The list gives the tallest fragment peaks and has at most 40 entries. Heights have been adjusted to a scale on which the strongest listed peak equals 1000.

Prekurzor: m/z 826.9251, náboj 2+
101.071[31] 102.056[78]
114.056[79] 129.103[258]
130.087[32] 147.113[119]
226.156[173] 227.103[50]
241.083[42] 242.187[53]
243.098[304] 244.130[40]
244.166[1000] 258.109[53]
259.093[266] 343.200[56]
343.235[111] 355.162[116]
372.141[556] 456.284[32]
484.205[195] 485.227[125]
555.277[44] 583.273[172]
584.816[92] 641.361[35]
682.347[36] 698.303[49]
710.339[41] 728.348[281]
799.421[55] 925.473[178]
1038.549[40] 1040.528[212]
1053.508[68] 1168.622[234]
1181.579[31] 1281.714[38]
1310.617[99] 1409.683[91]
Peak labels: y1 = 147.113, y2 = 244.166, y3 = 343.235, b6 = 728.348, b9 = 1053.508, b10 = 1181.579, b11 = 1310.617, b12 = 1409.683, y1-H2O = 129.103, y1-NH3 = 130.087, y2-H2O = 226.156, b6-H2O = 710.339, PEQ internal = 355.162, PEQE internal = 484.205, PEQEV internal = 583.273, Imm-Q = 101.071, Imm-E = 102.056
Proposed sequence: (carb)-AEEIKNVPEQEVPK, 40%
Neutral mass: 1651.836 Da

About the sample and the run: Species: Arabidopsis thaliana. For digestion, trypsin was used. Run on Q Exactive HF-X.